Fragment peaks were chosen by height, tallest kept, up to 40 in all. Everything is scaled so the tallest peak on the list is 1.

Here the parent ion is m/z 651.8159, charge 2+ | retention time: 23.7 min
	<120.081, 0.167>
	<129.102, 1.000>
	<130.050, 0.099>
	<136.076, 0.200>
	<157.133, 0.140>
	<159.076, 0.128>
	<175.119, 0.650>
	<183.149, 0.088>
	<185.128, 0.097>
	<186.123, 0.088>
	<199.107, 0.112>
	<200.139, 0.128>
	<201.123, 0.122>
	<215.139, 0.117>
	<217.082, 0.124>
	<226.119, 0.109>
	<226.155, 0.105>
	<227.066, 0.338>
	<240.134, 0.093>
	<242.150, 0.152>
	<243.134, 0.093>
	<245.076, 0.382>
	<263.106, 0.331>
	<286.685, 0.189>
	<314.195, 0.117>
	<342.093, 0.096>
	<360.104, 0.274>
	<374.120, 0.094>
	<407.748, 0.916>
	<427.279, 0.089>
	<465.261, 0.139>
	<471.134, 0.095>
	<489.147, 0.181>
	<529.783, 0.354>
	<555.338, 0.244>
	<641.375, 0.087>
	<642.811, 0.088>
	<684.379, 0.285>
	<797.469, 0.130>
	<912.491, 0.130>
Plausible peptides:
1. [Acetyl]-SDEDLEQIRR (0.99)
Calculated mass: 1301.6212 Da
Precursor error: -3.0 ppm
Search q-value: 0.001
Protein: DNA-binding TFAR19-related protein (AA0117_g11277, A0A177D226)
Position in protein: 2-11
Residues whose order the peaks leave open: L5-R9
Explained peaks:
| m/z | ion |
|---|---|
| 175.119 | y1 |
| 407.748 | y6²⁺ |
| 465.261 | y7²⁺ |
| 529.783 | y8²⁺ |
| 130.050 | b1 |
| 245.076 | b2 |
| 374.120 | b3 |
| 489.147 | b4 |
| 314.195 | y2-NH3 |
| 427.279 | y3-NH3 |
| 555.338 | y4-NH3 |
| 684.379 | y5-NH3 |
| 797.469 | y6-NH3 |
| 912.491 | y7-NH3 |
| 227.066 | b2-H2O |
| 471.134 | b4-H2O |
| 217.082 | a2 |
| 642.811 | precursor-H2O²⁺ |
| 215.139 | LE-CO internal |
| 242.150 | QI internal |
| 243.134 | LE internal |
| 342.093 | DED-H2O internal |
| 360.104 | DED internal |

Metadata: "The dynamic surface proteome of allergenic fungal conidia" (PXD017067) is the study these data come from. Recorded for this sample: organism: Alternaria alternata; material: resting conidia. Digest: trypsin. For these measurements the instrument was Q Exactive.